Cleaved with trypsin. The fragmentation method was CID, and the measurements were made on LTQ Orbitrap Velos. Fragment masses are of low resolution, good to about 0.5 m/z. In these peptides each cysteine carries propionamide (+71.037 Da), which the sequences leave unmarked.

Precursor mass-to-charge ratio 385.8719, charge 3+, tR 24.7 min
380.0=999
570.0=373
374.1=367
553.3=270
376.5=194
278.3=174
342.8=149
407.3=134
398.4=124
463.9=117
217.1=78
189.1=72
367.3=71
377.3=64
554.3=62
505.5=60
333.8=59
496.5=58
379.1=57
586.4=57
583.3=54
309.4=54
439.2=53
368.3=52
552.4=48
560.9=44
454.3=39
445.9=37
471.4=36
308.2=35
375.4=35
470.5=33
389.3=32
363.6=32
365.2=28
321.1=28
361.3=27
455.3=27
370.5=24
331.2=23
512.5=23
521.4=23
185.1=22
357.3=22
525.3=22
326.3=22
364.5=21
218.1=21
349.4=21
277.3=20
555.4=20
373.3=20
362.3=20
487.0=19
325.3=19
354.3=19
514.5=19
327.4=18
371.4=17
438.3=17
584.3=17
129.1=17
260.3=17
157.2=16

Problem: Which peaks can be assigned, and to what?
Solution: 361.3 y3; 278.3 y5^2; 342.8 y6^2; 407.3 y7^2; 463.9 y8^2; 398.4 b7^2 or y7-H2O^2; 380.0 prec-H2O^3

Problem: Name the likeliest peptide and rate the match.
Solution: QTIEEGHLTK (confident)